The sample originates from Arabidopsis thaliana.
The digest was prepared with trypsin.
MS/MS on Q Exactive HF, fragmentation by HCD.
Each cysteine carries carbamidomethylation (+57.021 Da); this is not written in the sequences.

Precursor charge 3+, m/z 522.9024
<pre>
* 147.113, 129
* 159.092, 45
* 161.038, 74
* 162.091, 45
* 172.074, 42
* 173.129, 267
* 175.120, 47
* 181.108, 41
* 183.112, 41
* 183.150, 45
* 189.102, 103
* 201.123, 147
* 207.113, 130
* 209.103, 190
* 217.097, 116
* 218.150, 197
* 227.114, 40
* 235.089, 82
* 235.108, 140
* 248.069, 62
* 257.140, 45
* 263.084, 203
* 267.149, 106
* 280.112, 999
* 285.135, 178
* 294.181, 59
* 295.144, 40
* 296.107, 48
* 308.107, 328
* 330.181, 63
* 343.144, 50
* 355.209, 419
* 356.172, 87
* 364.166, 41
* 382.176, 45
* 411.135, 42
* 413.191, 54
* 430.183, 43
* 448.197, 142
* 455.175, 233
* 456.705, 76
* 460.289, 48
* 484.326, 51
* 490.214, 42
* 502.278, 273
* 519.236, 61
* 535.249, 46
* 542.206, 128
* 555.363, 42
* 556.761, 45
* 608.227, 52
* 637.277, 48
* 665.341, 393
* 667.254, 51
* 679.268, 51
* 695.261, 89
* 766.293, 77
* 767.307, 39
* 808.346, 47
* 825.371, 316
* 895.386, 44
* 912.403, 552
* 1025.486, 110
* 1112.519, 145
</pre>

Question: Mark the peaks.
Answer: y1 (147.113) | y2 (218.150) | y3 (355.209) | y4 (502.278) | y5 (665.341) | y6 (825.371) | y6 2+ (413.191) | y7 (912.403) | y7 2+ (456.705) | y8 (1025.486) | y9 (1112.519) | y9 2+ (556.761) | b2 (308.107) | b3 (455.175) | b4 (542.206) | y2-NH3 (201.123) | y6-NH3 (808.346) | b5-H2O (637.277) | a2 (280.112) | int HA-CO (181.108) | int FS-CO (207.113) | int HA (209.103) | int FS-H2O (217.097) | int FS (235.108) | int SC (248.069) | int FH-CO (257.140) | int FF-CO (267.149) | int FH (285.135) | int FF (295.144) | int FHA (356.172) | int FFS-H2O (364.166) | int FFS (382.176) | int SCY (411.135) | int YFH (448.197) | int YFHA (519.236) | int CYFH (608.227)

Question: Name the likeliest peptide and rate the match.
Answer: CFFSLSCYFHAK, firm

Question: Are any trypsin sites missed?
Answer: None present.

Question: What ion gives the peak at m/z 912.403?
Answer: m/z: 912.403 | Ion: y7 | Description: the last 7 residues (SCYFHAK), charge 1+

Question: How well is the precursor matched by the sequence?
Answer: Theoretical m/z 522.9005; mass error +3.7 ppm.